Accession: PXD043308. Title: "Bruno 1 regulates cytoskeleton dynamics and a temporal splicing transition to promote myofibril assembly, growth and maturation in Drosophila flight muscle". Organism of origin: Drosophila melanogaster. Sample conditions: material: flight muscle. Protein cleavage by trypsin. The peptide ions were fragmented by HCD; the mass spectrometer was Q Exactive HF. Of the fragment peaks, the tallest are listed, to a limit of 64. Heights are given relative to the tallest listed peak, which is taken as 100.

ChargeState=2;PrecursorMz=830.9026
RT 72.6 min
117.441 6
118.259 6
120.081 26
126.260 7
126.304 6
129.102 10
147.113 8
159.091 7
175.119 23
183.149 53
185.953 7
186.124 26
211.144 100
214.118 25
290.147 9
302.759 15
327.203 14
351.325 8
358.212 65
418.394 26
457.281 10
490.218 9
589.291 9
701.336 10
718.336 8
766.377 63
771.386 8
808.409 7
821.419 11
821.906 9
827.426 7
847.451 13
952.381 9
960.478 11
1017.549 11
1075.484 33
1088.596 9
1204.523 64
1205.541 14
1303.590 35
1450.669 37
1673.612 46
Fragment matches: y1 at 175.119 | y2 at 290.147 | y4 at 490.218 | y5 at 589.291 | y6 at 718.336 | y8 at 960.478 | y9 at 1075.484 | y10 at 1204.523 | y11 at 1303.590 | y12 at 1450.669 | b2 at 211.144 | b3 at 358.212 | b4 at 457.281 | a2 at 183.149 | precursor-H2O^2+ at 821.906 | immonium F at 120.081
Putative peptide: [Delta:H(2)C(2)]-LAFVEDELEVAEDR
Confidence: probable, 85%
Alternatives: another sequence or form, outside chance, 15%
Modifications: an acetaldehyde adduct on the N-terminus; Share of listed intensity explained: 57%; Backbone bonds with an ion: 10 of 13; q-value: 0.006; Source protein: Tropomyosin-2 (Tm2, P09491); Protein positions: 169-182; Protein's organism: Drosophila melanogaster; Order not fixed by the main ion series: L1-A2, E7-L8, A11-E12